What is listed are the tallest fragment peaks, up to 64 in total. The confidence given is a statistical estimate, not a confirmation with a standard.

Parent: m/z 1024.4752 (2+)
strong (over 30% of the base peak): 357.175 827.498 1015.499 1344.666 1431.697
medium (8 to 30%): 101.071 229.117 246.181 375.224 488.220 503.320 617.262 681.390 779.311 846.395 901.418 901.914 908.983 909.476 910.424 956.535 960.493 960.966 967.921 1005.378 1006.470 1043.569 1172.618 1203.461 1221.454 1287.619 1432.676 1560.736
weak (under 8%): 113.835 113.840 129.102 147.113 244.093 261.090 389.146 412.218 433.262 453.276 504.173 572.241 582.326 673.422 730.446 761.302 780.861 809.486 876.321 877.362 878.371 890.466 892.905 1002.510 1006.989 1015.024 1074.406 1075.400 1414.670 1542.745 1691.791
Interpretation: LDQMESGDESEPGGLKEVK
Reliability: 99%
Other candidates: none found
Mods: none
Precursor error: -2.8 ppm
Matched intensity: 70%
Cleavages seen: 17 of 18
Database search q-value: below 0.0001
From protein: DNA-directed RNA polymerase subunit beta (rpoB, B2UQY2)
Protein's organism: Akkermansia muciniphila
Order taken from the database: G14-L15
What each peak is: Q immonium at 101.071, y(1)-H2O+ at 129.102, y(1)+ at 147.113, b(2)+ at 229.117, int DQ at 244.093, y(2)+ at 246.181, int ME at 261.090, b(3)+ at 357.175, y(3)+ at 375.224, int QME at 389.146, b(4)+ at 488.220, y(4)+ at 503.320, int DQME at 504.173, int PGGLKE at 582.326, b(5)+ at 617.262, y(6)+ at 673.422, y(7)+ at 730.446, b(7)+ at 761.302, y(15)++ at 780.861, y(8)-H2O+ at 809.486, y(8)+ at 827.498, y(16)++ at 846.395, y(17)-H2O++ at 901.418, y(17)-NH3++ at 901.914, y(17)++ at 910.424, y(9)+ at 956.535, y(18)++ at 967.921, b(9)+ at 1005.378, y(10)+ at 1043.569, b(10)-H2O+ at 1074.406, b(10)-NH3+ at 1075.400, y(11)+ at 1172.618, b(11)-H2O+ at 1203.461, b(11)+ at 1221.454, y(12)+ at 1287.619, y(13)+ at 1344.666, y(14)-NH3+ at 1414.670, y(14)+ at 1431.697, y(15)-H2O+ at 1542.745, y(15)+ at 1560.736, y(16)+ at 1691.791

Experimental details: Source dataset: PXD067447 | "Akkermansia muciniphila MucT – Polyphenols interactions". The sample originates from Akkermansia muciniphila ATCC BAA-835. Sample details: strain: MucT (ATCC BAA-835); material: cells; medium: basal medium; treatment: vehicle control; time: 21 h. The proteins underwent trypsin digestion. Fragmentation was carried out by HCD, with Orbitrap Exploris 480 as the instrument.